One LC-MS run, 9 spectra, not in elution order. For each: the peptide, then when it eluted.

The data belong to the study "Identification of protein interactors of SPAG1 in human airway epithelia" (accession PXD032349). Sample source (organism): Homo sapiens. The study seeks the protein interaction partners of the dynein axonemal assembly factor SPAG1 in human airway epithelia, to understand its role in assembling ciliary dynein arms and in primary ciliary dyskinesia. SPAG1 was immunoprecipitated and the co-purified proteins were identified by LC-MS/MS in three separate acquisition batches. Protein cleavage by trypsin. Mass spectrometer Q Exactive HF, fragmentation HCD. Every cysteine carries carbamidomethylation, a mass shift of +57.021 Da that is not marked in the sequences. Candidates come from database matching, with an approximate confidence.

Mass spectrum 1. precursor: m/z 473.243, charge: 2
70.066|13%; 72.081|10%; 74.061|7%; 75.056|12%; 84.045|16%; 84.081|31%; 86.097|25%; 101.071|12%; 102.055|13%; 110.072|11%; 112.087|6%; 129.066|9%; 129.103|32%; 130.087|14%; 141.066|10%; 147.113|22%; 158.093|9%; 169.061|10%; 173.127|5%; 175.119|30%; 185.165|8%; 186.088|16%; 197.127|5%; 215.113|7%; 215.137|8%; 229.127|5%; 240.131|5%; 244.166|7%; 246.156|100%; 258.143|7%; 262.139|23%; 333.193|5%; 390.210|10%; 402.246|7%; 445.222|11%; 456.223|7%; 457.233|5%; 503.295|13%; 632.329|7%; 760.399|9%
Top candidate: GQQEITNR 99%
Peak labels:
- 175.119: y1
- 86.097: imm. L/I
- 84.045: imm. E-H2O
- 186.088: b2
- 102.055: imm. E
- 503.295: y4
- 101.071: imm. Q
- 390.210: y3
- 169.061: b2-NH3
- 760.399: y6
- 158.093: a2
- 74.061: imm. T
- 112.087: imm. R-NH3
Elution time: 8.3 minutes

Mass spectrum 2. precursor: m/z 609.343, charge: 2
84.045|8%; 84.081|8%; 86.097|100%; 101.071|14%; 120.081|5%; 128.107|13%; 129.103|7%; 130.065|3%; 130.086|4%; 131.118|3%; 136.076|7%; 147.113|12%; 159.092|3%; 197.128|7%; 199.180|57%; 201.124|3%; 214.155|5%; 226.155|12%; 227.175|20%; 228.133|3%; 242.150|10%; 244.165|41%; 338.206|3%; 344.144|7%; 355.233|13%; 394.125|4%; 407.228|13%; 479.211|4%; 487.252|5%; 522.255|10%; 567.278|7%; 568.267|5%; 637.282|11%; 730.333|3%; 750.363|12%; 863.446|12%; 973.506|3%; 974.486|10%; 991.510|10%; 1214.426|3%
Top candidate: IIQLLDDYPK 99%
Peak labels:
- 86.097: imm. L/I
- 199.180: a2
- 244.165: y2
- 227.175: b2
- 101.071: imm. Q
- 407.228: y3
- 355.233: b3
- 750.363: y6
- 863.446: y7
- 226.155: y2-H2O
- 147.113: y1
- 637.282: y5
- 991.510: y8
- 522.255: y4
- 242.150: internal IQ
- 974.486: y8-NH3
- 84.081: imm. K-NH3
- 84.045: imm. Q-NH3
- 129.103: y1-H2O
- 344.144: internal LDD
- 136.076: imm. Y
- 214.155: internal IQ-CO
- 487.252: y8-H2O^2
- 394.125: internal DDY
- 130.086: y1-NH3
- 338.206: b3-NH3
- 973.506: y8-H2O
Elution time: 69.1 minutes

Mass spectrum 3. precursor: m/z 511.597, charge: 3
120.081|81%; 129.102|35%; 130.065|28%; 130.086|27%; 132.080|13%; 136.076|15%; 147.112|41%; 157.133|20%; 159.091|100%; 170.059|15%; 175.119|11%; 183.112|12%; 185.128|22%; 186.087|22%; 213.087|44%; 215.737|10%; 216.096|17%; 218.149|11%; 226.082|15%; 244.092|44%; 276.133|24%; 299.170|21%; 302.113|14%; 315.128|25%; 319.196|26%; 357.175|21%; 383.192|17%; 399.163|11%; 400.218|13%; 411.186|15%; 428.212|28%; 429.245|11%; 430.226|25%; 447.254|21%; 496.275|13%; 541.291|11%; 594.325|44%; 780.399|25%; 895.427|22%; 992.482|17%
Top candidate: LANELPDWFQTAK 99%
Peak labels:
- 159.091: imm. W
- 120.081: imm. F
- 594.325: y5
- 213.087: internal PD
- 244.092: internal NE
- 147.112: y1
- 129.102: y1-H2O
- 428.212: b4
- 130.086: y1-NH3
- 319.196: y3
- 315.128: internal ANE
- 780.399: y6
- 430.226: y4-NH3
- 276.133: internal FQ
- 186.087: internal AN
- 185.128: b2
- 895.427: y7
- 299.170: b3
- 447.254: y4
- 357.175: internal NEL
- 157.133: a2
- 216.096: internal NE-CO
- 992.482: y8
- 411.186: b4-NH3
- 226.082: internal NE-H2O
- 302.113: internal DW
- 400.218: a4
- 218.149: y2
- 541.291: b5
- 429.245: y4-H2O
- 399.163: internal PDW
Elution time: 75.7 minutes

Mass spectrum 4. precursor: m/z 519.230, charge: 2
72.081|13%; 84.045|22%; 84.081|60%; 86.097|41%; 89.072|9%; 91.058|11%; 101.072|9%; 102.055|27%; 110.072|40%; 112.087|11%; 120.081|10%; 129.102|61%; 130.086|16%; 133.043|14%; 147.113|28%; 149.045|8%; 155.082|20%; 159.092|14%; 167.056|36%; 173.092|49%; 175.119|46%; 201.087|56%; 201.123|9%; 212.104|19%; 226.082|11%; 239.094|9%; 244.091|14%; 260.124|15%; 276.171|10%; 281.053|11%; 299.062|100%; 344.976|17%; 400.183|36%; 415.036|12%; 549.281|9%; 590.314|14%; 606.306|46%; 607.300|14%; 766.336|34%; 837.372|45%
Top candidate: AEACGTLCR 99%
Peak labels:
- 201.087: b2
- 173.092: a2
- 175.119: y1
- 606.306: y5
- 837.372: y7
- 86.097: imm. L/I
- 766.336: y6
- 102.055: imm. E
- 84.045: imm. E-H2O
- 133.043: imm. C(cam)
- 112.087: imm. R-NH3
- 549.281: y4
Elution time: 16.1 minutes

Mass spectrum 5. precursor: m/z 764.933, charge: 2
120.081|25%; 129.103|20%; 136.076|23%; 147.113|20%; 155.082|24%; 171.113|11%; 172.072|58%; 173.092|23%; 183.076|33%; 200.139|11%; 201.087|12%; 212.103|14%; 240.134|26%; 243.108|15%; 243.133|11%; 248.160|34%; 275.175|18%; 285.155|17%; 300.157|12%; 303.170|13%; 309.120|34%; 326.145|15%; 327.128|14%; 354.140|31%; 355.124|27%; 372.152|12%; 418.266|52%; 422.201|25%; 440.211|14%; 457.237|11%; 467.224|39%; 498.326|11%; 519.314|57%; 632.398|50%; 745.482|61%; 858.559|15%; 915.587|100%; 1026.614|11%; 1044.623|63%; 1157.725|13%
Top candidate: EAGNLEGILLTGLTK 99%
Peak labels:
- 915.587: y9
- 1044.623: y10
- 745.482: y7
- 172.072: internal GN
- 519.314: y5
- 418.266: y4
- 632.398: y6
- 467.224: b5-H2O
- 248.160: y2
- 183.076: b2-H2O
- 354.140: b4-H2O
- 355.124: b4-NH3
- 173.092: a2
- 147.113: y1
- 129.103: y1-H2O
- 285.155: internal GNL
- 243.108: internal AGN
- 858.559: y8
- 1157.725: y11
- 201.087: b2
- 372.152: b4
- 300.157: internal LEG
- 1026.614: y10-H2O
- 243.133: internal LE
- 171.113: internal GI
Elution time: 79.4 minutes

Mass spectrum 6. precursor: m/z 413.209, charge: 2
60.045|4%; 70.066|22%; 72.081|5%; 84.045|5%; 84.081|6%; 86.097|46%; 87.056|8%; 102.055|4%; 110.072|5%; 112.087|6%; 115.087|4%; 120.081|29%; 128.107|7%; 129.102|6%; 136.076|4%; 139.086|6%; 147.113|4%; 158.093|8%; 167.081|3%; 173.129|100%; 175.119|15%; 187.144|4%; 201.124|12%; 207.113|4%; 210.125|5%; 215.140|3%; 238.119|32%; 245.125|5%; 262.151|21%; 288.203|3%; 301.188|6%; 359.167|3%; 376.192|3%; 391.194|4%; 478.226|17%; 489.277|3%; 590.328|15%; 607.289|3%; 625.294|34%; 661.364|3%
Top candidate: SIFSESR 99%
Peak labels:
- 173.129: a2
- 86.097: imm. L/I
- 625.294: y5
- 120.081: imm. F
- 262.151: y2
- 478.226: y4
- 175.119: y1
- 201.124: b2
- 158.093: y1-NH3
- 112.087: imm. R-NH3
- 245.125: y2-NH3
- 84.045: imm. E-H2O
- 60.045: a1
- 391.194: y3
- 102.055: imm. E
- 607.289: y5-H2O
Elution time: 28.9 minutes

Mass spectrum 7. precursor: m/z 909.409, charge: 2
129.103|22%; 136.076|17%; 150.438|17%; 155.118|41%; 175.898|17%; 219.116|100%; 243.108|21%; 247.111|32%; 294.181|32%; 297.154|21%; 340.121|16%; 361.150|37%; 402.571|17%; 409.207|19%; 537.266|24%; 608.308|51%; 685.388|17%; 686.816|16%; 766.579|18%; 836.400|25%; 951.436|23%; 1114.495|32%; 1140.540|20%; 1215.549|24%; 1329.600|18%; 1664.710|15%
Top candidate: M[Oxidation]VNQNTYDDIAQDFK 90%
Peak labels:
- 219.116: a2
- 608.308: y5
- 361.150: b3
- 247.111: b2
- 294.181: y2
- 1114.495: y9
- 836.400: y7
- 1215.549: y10
- 537.266: y4
- 951.436: y8
- 129.103: y1-H2O
- 297.154: b3-CH4SO
- 243.108: internal NQ
- 409.207: y3
- 1329.600: y11
- 136.076: imm. Y
Elution time: 62.6 minutes

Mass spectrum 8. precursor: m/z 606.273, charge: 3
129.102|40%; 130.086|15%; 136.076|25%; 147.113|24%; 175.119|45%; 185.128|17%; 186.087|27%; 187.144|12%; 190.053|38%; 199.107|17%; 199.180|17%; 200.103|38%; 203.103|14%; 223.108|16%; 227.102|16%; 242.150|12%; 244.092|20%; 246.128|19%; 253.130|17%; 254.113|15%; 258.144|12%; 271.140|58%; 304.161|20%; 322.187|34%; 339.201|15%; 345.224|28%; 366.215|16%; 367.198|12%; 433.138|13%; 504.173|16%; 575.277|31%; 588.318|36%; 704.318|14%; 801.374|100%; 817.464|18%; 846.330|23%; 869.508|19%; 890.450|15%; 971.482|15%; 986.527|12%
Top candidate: [Acetyl]-M[Oxidation]QDAENVAVPEAAEER 99%
Peak labels:
- 801.374: y7
- 175.119: y1
- 190.053: b1
- 575.277: y5
- 846.330: b7
- 304.161: y2
- 504.173: b4
- 254.113: b2-CH4SO
- 971.482: y9
- 704.318: y6
- 433.138: b3
Elution time: 56.3 minutes

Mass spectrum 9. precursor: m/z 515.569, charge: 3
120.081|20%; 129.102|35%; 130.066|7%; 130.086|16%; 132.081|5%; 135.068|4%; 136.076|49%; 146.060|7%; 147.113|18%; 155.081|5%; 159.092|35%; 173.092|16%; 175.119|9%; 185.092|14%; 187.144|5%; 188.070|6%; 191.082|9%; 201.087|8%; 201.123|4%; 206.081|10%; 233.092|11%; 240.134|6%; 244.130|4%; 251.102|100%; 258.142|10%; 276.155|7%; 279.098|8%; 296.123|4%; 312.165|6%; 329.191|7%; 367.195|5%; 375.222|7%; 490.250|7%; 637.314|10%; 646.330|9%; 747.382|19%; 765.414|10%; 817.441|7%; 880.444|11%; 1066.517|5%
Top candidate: DYAEWDKFDVEK 99%
Peak labels:
- 251.102: a2
- 136.076: imm. Y
- 159.092: imm. W
- 129.102: y1-H2O
- 120.081: imm. F
- 147.113: y1
- 130.086: y1-NH3
- 173.092: internal AE-CO
- 880.444: y7
- 765.414: y6
- 637.314: y5
- 258.142: y2-H2O
- 201.087: internal AE
- 279.098: b2
- 276.155: y2
- 490.250: y4
- 130.066: y2-NH3^2
- 375.222: y3
- 1066.517: y8
- 244.130: internal DK
Elution time: 61.9 minutes